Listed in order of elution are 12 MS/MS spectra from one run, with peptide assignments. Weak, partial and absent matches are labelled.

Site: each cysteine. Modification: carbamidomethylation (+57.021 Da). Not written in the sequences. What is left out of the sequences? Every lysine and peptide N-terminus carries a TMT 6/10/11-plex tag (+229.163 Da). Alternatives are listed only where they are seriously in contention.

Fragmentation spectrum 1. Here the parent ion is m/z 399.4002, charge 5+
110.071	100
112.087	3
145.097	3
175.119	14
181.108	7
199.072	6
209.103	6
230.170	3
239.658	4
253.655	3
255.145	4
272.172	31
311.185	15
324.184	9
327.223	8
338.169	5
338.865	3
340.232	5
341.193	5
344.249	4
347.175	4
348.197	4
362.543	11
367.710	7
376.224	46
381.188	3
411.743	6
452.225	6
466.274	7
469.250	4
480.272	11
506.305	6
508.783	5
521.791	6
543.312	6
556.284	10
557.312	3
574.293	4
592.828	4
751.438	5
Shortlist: {"RHLDAHTAAHSQS[+79.9663]PR": "60%", "RHLDAHT[+79.9663]AAHSQSPR": "35%"}
Source protein: Isoform 8 of SUN domain-containing protein 1 (SUN1, O94901-9)
Matched peaks for the first candidate: {"Imm-H": 110.071, "Imm-R-NH3": 112.087, "y1": 175.119, "int. AH-CO": 181.108, "int. AH": 209.103, "tag ion": 230.170, "b2-NH3^2+": 253.655, "y2-NH3": 255.145, "y2": 272.172, "y3-H3PO4": 341.193, "y6-H3PO4^2+": 347.175, "b4-NH3^2+": 367.710, "b4^2+": 376.224, "int. AHTA": 381.188, "b5^2+": 411.743, "y4-H3PO4": 469.250, "b6^2+": 480.272, "b2-NH3": 506.305, "b7-H2O^2+": 521.791, "y5-H3PO4": 556.284, "b8-H2O^2+": 557.312, "b9-H2O^2+": 592.828, "b4": 751.438}

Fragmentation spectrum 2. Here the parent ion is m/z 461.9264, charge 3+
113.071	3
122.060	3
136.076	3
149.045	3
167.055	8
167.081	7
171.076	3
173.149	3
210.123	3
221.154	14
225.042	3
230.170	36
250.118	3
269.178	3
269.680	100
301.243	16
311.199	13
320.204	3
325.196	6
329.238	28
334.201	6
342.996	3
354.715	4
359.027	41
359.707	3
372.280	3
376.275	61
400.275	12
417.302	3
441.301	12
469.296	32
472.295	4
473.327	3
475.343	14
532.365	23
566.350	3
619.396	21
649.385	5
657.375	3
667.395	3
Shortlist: {"VAS[+79.9663]PTSGVK": "98%"}
Explained intensity: 49%; Bond coverage: 6 of 8; Source protein: Insulin receptor substrate 2 (IRS2, Q9Y4H2)
Matched peaks: {"tag ion": 230.170, "a1": 301.243, "b1": 329.238, "a2": 372.280, "y1": 376.275, "b2": 400.275, "b3-H3PO4": 469.296, "y2": 475.343, "y3": 532.365, "b4-H3PO4": 566.350, "y4": 619.396, "b5-H3PO4": 667.395}

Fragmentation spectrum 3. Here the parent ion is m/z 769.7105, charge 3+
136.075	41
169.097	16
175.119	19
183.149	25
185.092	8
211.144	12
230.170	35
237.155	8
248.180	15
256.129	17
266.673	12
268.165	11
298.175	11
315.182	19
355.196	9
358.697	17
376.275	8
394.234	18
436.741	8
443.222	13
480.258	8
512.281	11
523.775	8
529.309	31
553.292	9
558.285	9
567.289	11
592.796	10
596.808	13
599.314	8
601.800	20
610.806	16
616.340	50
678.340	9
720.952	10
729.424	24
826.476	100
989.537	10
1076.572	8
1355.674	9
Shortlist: {"SRSS[+79.9663]SVGSSSSYPISPAVSR": "60%", "SRS[+79.9663]SSVGSSSSYPISPAVSR": "25%", "S[+79.9663]RSSSVGSSSSYPISPAVSR": "10%", "SRSSS[+79.9663]VGSSSSYPISPAVSR": "5%"}
Source protein: Plectin (PLEC, Q15149)
Matched peaks for the first candidate: {"Imm-Y": 136.075, "int. PA": 169.097, "y1": 175.119, "int. PI-CO": 183.149, "int. SP": 185.092, "int. PI": 211.144, "tag ion": 230.170, "b2^2+": 237.155, "int. SPA": 256.129, "int. PAV": 268.165, "int. PIS": 298.175, "b4-H3PO4^2+": 315.182, "int. SPAV": 355.196, "b5-H3PO4^2+": 358.697, "b7-H3PO4^2+": 436.741, "b8-H3PO4^2+": 480.258, "y5-NH3": 512.281, "b9-H3PO4^2+": 523.775, "y5": 529.309, "b10-H3PO4^2+": 567.289, "y6-NH3": 599.314, "b11-H3PO4^2+": 610.806, "y6": 616.340, "y7": 729.424, "y8": 826.476, "y9": 989.537, "y10": 1076.572}

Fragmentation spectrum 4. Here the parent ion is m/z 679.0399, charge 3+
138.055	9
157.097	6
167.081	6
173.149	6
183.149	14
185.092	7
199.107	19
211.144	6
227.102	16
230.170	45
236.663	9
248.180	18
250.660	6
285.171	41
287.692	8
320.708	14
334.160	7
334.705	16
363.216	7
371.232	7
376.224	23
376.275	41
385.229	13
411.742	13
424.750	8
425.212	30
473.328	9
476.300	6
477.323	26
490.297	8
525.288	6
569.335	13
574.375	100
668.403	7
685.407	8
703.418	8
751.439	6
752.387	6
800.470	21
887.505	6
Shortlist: {"RNS[+79.9663]VTPLASPEPTK": "99%"}
Explained intensity: 76%; Bond coverage: 8 of 13; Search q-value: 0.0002; Source protein: 6-phosphofructo-2-kinase/fructose-2,6-bisphosphatase 3 (PFKFB3, Q16875)
Matched peaks: {"int. SP-CO": 157.097, "int. SP-H2O": 167.081, "int. PL-CO": 183.149, "int. SP": 185.092, "int. TP": 199.107, "int. PL": 211.144, "int. PE": 227.102, "tag ion": 230.170, "b2^2+": 250.660, "b3-H3PO4^2+": 285.171, "y3^2+": 287.692, "b3^2+": 334.160, "b4-H3PO4^2+": 334.705, "y1": 376.275, "b5-H3PO4^2+": 385.229, "b5-H2O^2+": 425.212, "y2": 477.323, "b7-H3PO4^2+": 490.297, "b3-H3PO4": 569.335, "y3": 574.375, "b4-H3PO4": 668.403, "y4-H2O": 685.407, "y4": 703.418, "y5": 800.470, "y6": 887.505}

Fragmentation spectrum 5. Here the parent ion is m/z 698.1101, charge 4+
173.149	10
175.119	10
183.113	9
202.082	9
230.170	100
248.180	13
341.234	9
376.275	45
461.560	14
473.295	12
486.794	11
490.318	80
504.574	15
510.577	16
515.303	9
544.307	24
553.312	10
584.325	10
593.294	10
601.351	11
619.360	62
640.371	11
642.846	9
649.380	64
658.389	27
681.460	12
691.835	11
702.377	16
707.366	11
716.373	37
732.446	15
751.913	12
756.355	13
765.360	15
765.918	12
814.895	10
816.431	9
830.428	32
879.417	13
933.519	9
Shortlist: {"KRCS[+79.9663]DNTEVEVSNLENK": "98%"}
Explained intensity: 65%; Bond coverage: 9 of 16; Source protein: Anillin (ANLN, Q9NQW6)
Matched peaks: {"int. SN": 202.082, "tag ion": 230.170, "y1": 376.275, "y2-NH3": 473.295, "b4-H3PO4^2+": 486.794, "y2": 490.318, "b8^3+": 510.577, "b5-H3PO4^2+": 544.307, "b5^2+": 593.294, "y3-H2O": 601.351, "y3": 619.360, "b7-H2O^2+": 691.835, "b8-H3PO4^2+": 716.373, "y4": 732.446, "b8-H2O^2+": 756.355, "b8^2+": 765.360, "b9^2+": 814.895, "b10-H3PO4^2+": 830.428, "b10^2+": 879.417, "y6": 933.519}

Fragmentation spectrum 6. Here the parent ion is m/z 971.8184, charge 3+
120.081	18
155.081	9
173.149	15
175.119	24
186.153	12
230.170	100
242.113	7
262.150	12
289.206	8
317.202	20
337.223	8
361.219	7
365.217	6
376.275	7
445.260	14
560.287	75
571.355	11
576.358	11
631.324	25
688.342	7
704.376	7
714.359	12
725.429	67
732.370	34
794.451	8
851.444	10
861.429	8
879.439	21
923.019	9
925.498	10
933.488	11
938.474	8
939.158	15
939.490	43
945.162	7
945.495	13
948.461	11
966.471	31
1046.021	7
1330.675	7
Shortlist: {"SQDATFSPGSEQAEKS[+79.9663]PGPIVSR": "99%"}
Explained intensity: 87%; Bond coverage: 12 of 22; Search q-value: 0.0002; Source protein: Zinc finger C3HC-type protein 1 (ZC3HC1, Q86WB0)
Matched peaks: {"Imm-F": 120.081, "int. PG": 155.081, "y1": 175.119, "tag ion": 230.170, "int. SPG": 242.113, "y2": 262.150, "a1": 289.206, "b1": 317.202, "y3": 361.219, "int. PGPI": 365.217, "b2": 445.260, "b3": 560.287, "y5": 571.355, "y9-H3PO4^2+": 576.358, "b4": 631.324, "a5": 704.376, "b5-H2O": 714.359, "y7": 725.429, "b5": 732.370, "y8-H3PO4": 794.451, "a6": 851.444, "b6-H2O": 861.429, "b6": 879.439, "y16-H3PO4^2+": 925.498, "a7": 938.474, "precursor-H3PO4^3+": 939.158, "precursor-H3PO4^3+ 13C": 939.490, "b7-H2O": 948.461, "b7": 966.471, "b16-H3PO4^2+": 1046.021}

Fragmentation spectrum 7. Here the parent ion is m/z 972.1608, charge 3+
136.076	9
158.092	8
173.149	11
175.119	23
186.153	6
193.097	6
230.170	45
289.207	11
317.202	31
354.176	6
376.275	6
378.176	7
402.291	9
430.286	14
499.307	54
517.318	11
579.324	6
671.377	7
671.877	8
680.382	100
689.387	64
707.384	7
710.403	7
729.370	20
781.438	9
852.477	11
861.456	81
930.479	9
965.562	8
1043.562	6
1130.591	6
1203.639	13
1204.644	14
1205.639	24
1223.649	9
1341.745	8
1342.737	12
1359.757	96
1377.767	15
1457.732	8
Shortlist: none found

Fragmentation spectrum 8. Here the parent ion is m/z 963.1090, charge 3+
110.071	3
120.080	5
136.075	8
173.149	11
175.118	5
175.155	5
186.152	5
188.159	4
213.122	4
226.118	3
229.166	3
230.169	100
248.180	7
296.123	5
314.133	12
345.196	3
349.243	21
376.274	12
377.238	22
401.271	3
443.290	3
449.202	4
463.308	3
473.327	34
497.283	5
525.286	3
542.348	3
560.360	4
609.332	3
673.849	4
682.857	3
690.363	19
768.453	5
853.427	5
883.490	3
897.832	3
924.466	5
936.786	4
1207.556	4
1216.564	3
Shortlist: {"FPTDYASTSEDEFGS[+79.9663]NRNSPK": "45%", "FPTDYASTSEDEFGSNRNS[+79.9663]PK": "20%", "FPTDYAS[+79.9663]TSEDEFGSNRNSPK": "5%", "FPTDYASTS[+79.9663]EDEFGSNRNSPK": "5%"}
Source protein: Centrosomal protein of 170 kDa (CEP170, Q5SW79)
Matched peaks for the first candidate: {"Imm-F": 120.080, "Imm-Y": 136.075, "tag ion": 230.169, "int. PTD-H2O": 296.123, "int. PTD": 314.133, "a1": 349.243, "y1": 376.274, "b1": 377.238, "y2": 473.327, "y3-H2O": 542.348, "y3": 560.360, "y9-H3PO4^2+": 609.332, "y10-H3PO4^2+": 673.849, "b4": 690.363, "b5": 853.427, "b6": 924.466}

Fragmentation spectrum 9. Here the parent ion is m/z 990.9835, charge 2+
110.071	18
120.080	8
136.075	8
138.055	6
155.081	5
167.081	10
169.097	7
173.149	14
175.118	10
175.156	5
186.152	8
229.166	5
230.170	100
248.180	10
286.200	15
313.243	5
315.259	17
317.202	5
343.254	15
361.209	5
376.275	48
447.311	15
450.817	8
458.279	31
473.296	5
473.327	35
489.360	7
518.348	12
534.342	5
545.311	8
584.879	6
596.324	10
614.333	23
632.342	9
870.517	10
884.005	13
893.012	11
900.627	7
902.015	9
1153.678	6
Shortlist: {"LDSSPSVS[+79.9663]S[+79.9663]TLAAK": "15%", "LDSSPS[+79.9663]VSS[+79.9663]TLAAK": "15%", "LDSSPS[+79.9663]VS[+79.9663]STLAAK": "15%", "LDSSPS[+79.9663]VSST[+79.9663]LAAK": "10%"}
Matched peaks for the first candidate: {"tag ion": 230.170, "a1": 315.259, "b1": 343.254, "y1": 376.275, "y2": 447.311, "b2": 458.279, "y3": 518.348, "b3": 545.311, "b4-H2O": 614.333, "b4": 632.342}

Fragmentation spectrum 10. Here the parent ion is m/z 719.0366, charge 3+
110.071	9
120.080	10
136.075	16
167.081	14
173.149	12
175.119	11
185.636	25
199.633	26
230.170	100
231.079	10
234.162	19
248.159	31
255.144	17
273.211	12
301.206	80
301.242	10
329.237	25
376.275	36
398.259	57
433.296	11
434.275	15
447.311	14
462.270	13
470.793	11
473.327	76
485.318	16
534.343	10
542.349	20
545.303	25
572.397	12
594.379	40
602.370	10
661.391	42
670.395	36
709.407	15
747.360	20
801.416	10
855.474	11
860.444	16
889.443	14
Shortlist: {"APPPPIS[+79.9663]PTQLSDVSSPR": "85%", "APPPPISPT[+79.9663]QLSDVSSPR": "5%"}
Explained intensity: 35%; Bond coverage: 6 of 17; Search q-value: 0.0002; Source protein: Ankycorbin (RAI14, Q9P0K7)
Matched peaks for the first candidate: {"y1": 175.119, "tag ion": 230.170, "y2-NH3": 255.144, "a1": 273.211, "b1": 301.206, "b2": 398.259, "y5": 545.303, "y7": 747.360, "y8": 860.444}

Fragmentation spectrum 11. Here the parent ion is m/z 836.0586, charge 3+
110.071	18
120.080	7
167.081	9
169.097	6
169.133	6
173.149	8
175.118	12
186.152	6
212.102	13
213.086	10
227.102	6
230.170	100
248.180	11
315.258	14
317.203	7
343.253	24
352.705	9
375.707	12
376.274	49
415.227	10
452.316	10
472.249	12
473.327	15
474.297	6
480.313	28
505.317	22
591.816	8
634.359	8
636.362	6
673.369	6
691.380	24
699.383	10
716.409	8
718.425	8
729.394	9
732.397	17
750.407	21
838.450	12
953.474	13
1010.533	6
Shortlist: {"LHSS[+79.9663]NPNLS[+79.9663]TLDFGEEK": "40%", "LHS[+79.9663]SNPNLS[+79.9663]TLDFGEEK": "25%", "LHSS[+79.9663]NPNLST[+79.9663]LDFGEEK": "20%", "LHS[+79.9663]SNPNLST[+79.9663]LDFGEEK": "10%"}
Source protein: Oxysterol-binding protein-related protein 3 (OSBPL3, Q9H4L5)
Matched peaks for the first candidate: {"Imm-H": 110.071, "Imm-F": 120.080, "int. NP": 212.102, "tag ion": 230.170, "a1": 315.258, "b1": 343.253, "b5-H3PO4^2+": 375.707, "y1": 376.274, "a2": 452.316, "b2": 480.313, "y2": 505.317, "y3": 634.359, "b4-H3PO4": 636.362, "y4-H2O": 673.369, "y4": 691.380, "b5-H3PO4": 750.407, "y5": 838.450, "y6": 953.474}

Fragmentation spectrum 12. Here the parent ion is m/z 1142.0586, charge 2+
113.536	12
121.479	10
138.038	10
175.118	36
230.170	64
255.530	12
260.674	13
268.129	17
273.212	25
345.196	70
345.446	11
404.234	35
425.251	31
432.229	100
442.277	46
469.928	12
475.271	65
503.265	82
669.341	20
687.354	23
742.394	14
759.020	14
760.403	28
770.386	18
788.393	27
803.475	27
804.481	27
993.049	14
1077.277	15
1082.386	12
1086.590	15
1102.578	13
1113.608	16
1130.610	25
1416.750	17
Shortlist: {"DSAPSTPTS[+79.9663]PTEFLTPGLR": "75%", "DSAPSTPT[+79.9663]SPTEFLTPGLR": "15%"}
Source protein: Sacsin (SACS, Q9NZJ4)
Matched peaks for the first candidate: {"y1": 175.118, "tag ion": 230.170, "b1": 345.196, "a2": 404.234, "y4-NH3": 425.251, "b2": 432.229, "y4": 442.277, "a3": 475.271, "b3": 503.265, "b5-H2O": 669.341, "b5": 687.354, "a6": 760.403, "b6-H2O": 770.386, "b6": 788.393, "y7": 803.475, "y7 13C": 804.481, "y10": 1130.610}

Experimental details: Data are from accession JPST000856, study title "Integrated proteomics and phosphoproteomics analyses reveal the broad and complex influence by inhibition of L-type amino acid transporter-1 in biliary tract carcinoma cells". Taxonomy: Homo sapiens. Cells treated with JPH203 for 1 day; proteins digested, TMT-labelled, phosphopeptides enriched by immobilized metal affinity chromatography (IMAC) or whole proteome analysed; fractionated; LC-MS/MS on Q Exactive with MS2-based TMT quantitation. The enzyme used for digestion was trypsin. Instrument of acquisition: Q Exactive.